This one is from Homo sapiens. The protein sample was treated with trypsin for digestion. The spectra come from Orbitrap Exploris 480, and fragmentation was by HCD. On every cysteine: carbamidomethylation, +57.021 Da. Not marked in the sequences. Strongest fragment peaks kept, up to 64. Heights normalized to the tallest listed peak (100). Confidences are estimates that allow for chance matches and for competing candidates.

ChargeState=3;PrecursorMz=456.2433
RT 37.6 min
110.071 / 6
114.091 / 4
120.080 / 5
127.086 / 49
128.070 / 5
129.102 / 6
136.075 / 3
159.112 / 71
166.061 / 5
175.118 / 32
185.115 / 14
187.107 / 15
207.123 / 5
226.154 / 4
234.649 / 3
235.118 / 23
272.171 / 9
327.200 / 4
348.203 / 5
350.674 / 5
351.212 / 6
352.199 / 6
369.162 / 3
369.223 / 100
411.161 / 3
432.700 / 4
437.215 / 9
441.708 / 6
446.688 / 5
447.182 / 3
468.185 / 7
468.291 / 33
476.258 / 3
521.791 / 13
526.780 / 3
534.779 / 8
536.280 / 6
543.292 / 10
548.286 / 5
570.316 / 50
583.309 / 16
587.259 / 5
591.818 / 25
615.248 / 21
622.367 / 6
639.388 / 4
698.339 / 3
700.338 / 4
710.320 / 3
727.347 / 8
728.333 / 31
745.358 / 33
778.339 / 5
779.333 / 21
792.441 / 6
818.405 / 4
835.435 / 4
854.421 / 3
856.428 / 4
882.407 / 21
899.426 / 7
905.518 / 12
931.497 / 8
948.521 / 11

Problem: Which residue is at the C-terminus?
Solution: That is arginine (R).

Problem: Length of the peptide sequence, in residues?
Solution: The peptide is 12 residues long.

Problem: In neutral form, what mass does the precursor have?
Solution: 1365.708 Da, found by subtracting 1.00728 from the m/z and multiplying the difference by 3.

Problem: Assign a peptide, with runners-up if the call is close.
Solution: DSAHGFLK[Carbamyl]VPPR
P(correct): 90%

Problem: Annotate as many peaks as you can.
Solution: imm. H at 110.071, imm. F at 120.080, y(1) at 175.118, y(3)++ at 185.115, y(4)++ at 234.649, y(2) at 272.171, y(3)-H2O at 351.212, y(3)-NH3 at 352.199, y(3) at 369.223, b(4) at 411.161, b(8)-NH3++ at 441.708, b(5) at 468.185, y(4) at 468.291, a(6) at 587.259, b(6) at 615.248, y(5)-NH3 at 622.367, y(5) at 639.388, a(7) at 700.338, b(7)-H2O at 710.320, b(7) at 728.333, b(8)-NH3 at 882.407, b(8) at 899.426

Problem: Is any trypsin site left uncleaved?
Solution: Zero missed sites.